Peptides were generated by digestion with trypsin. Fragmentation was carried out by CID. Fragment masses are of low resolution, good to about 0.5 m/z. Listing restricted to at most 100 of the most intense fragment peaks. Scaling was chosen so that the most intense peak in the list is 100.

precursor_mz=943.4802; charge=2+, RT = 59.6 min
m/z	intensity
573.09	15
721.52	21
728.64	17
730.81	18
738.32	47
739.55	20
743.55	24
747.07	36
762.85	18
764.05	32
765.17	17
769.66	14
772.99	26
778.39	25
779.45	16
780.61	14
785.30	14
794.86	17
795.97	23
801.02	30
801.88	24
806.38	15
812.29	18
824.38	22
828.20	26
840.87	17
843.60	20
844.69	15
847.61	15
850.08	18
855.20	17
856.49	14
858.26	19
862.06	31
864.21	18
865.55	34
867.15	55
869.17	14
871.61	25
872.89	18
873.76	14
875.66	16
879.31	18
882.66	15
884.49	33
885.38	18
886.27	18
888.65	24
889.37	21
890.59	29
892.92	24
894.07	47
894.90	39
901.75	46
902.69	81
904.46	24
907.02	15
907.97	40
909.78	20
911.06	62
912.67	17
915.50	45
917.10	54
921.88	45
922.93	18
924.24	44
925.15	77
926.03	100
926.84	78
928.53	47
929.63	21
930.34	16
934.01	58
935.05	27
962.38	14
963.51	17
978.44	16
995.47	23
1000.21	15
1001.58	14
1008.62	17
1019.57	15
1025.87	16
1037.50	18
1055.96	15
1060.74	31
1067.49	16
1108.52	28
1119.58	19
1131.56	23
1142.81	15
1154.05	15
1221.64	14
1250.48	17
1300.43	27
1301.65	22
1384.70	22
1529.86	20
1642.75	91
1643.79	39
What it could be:
1. SLAETYLLQEEHDIPK (prob. 0.99)
Theoretical neutral mass: 1884.9469 Da | Error: -0.6 ppm | Share of listed intensity explained: 18% | Bond coverage: 10 of 15 | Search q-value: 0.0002 | Order not shown by the fragments: S1-L2, A3-E4, E11-D13, P15-K16
Identified fragments:
b14: 1642.75
y7: 867.15
y6: 738.32
b14 iso1: 1643.79
y9: 1108.52
b7: 778.39
y12^2: 743.55
b10-NH3: 1131.56
y8: 995.47
y11: 1384.70
y14^2: 843.60
b13: 1529.86
y8-NH3: 978.44
b9: 1019.57
b9-H2O: 1001.58
y10: 1221.64